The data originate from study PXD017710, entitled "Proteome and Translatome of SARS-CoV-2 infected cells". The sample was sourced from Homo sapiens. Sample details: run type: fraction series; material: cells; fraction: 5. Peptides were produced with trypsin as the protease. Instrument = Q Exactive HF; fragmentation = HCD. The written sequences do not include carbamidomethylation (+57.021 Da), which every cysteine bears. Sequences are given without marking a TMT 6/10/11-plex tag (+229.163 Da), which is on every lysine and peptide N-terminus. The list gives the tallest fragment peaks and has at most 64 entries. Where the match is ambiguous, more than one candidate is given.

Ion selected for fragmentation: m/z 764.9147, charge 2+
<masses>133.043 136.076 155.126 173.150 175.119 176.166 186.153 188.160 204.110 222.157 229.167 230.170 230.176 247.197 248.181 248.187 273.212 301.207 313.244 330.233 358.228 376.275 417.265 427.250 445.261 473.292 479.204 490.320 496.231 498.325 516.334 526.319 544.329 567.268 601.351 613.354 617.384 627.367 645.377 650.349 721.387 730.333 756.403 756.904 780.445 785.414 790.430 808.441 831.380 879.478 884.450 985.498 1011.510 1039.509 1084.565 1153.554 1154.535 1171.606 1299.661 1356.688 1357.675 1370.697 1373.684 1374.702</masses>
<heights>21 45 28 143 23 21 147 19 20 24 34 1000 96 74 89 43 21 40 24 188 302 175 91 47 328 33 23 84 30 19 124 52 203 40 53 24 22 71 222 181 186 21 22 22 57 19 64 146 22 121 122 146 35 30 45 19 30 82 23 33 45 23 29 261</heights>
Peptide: QSVTYACNK - firm
Modifications: only the fixed ones; Elemental formula: C60[13C]8H111N15[15N]2O20S; Matched intensity: 74%; Cleavages seen: 8 of 8; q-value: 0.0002; From protein: Complement decay-accelerating factor (CD55, P08174); Taxon: Homo sapiens; Measured neutral mass: 1527.815 Da; Order not shown by the fragments: none
Interpreted peaks:
133.043 → immonium C(cam)
136.076 → immonium Y
230.170 → cleaved tag
330.233 → a1
358.228 → b1
376.275 → y1
417.265 → a2
427.250 → b2-H2O
445.261 → b2
473.292 → y2-NH3
490.320 → y2
516.334 → a3
526.319 → b3-H2O
544.329 → b3
617.384 → a4
627.367 → b4-H2O
645.377 → b4
650.349 → y3
721.387 → y4
756.403 → precursor-NH3^2
756.904 → precursor-NH3^2 iso1
780.445 → a5
790.430 → b5-H2O
808.441 → b5
879.478 → b6
884.450 → y5
985.498 → y6
1011.510 → a7
1039.509 → b7
1084.565 → y7
1153.554 → b8
1171.606 → y8